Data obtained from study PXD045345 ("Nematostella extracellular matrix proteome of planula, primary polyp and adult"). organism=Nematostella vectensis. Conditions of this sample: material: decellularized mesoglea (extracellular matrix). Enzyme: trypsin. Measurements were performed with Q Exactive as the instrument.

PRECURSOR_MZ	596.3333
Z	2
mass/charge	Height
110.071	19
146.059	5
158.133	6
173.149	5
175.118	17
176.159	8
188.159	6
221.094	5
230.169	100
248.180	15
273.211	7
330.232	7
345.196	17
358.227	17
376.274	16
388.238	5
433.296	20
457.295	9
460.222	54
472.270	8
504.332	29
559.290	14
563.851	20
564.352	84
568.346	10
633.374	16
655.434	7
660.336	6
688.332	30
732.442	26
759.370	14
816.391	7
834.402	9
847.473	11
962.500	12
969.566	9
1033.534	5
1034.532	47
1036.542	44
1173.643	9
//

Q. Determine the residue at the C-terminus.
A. Lysine, i.e. K.

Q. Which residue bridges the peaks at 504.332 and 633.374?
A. Taking the difference yields 129.042, in agreement with glutamate (E), residue mass 129.043.

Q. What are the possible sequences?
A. [+229.1629]-DDVEAGK[+229.1629]
Assignment confidence: very high, 99%

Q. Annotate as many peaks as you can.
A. cleaved tag = 230.169, b1 = 345.196, y1 = 376.274, y2 = 433.296, b2 = 460.222, y3 = 504.332, b3 = 559.290, y4 = 633.374, a4 = 660.336, b4 = 688.332, y5 = 732.442, b5 = 759.370, b6 = 816.391, y6 = 847.473

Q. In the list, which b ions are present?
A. b1, b2, b3, b4, b5 and b6.